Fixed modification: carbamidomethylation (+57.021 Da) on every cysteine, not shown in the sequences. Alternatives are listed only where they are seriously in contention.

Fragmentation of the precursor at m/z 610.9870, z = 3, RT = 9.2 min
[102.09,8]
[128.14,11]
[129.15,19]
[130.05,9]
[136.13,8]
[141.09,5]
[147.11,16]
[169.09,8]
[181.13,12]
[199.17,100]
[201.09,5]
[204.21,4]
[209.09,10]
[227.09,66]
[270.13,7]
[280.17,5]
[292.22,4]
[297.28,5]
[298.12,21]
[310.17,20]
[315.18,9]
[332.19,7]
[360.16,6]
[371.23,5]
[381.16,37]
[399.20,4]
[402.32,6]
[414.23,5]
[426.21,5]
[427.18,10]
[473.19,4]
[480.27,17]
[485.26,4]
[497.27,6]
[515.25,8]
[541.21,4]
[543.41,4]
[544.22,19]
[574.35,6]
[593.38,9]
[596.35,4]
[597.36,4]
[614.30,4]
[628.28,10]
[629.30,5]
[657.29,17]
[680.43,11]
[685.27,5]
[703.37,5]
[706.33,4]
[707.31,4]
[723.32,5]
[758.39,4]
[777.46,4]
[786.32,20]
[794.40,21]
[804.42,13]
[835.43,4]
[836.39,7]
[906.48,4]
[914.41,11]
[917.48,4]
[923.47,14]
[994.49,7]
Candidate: REEEIEQLTEELKGK - 99%
Modified residues: none; Molecular formula: C77H131N21O30; Theoretical neutral mass: 1829.9371 Da; Backbone bonds with an ion: 10 of 14; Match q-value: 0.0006; Neutral mass: 1829.939 Da; Order not shown by the fragments: R1-E4, E11-L12
What each peak is: 129.15 a1 or y1-H2O | 147.11 y1 | 199.17 b3-H2O^2 | 204.21 y2 | 315.18 y3-NH3 | 332.19 y3 | 544.22 b4 | 574.35 y5 | 657.29 b5 | 703.37 y6 | 758.39 a6 | 786.32 b6 | 804.42 y7 | 914.41 b7 | 917.48 y8

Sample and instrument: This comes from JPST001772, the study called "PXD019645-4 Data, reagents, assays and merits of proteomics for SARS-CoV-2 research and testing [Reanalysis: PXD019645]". The digestion used trypsin. The mass spectrometer was Orbitrap Fusion Lumos. Fragment tolerance: 0.5 m/z.